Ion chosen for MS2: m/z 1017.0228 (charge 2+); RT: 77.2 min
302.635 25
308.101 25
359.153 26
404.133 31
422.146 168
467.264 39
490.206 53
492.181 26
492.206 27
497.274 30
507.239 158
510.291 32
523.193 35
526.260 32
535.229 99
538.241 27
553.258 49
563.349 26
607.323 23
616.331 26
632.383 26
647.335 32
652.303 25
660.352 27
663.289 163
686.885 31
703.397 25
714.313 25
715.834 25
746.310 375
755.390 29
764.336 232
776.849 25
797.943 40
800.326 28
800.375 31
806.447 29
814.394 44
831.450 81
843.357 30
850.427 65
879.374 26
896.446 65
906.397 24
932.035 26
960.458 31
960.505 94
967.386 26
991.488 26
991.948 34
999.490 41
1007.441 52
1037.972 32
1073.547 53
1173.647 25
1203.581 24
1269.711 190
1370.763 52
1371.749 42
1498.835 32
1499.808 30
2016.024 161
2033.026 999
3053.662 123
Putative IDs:
1) C[+57.0215]FNIQTPLVEAESVQAVK: 0.90
Mods: carbamidomethylation on C1 | Theoretical neutral mass: 2032.0299 Da | Bond coverage: 7 of 17 | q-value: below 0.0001 | From protein: Alpha-2-macroglobulin (LOC113115116, A0A6P6QYB1) | Position in protein: 85-102 | Residues the ladder does not order: C1-F2, P7-V9, A11-K18
Peaks accounted for:
831.45 → y8
960.51 → y9
1269.71 → y12
1370.76 → y13
1498.84 → y14
806.45 → y15++
308.10 → b2
422.15 → b3
535.23 → b4
663.29 → b5
764.34 → b6
1073.55 → b9
797.94 → y15-NH3++
404.13 → b3-H2O
507.24 → a4
2033.03 → precursor
510.29 → internal-PLVEA

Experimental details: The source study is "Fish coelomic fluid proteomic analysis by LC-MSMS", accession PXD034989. The protease used was trypsin. Tandem mass spectra were obtained on timsTOF Pro.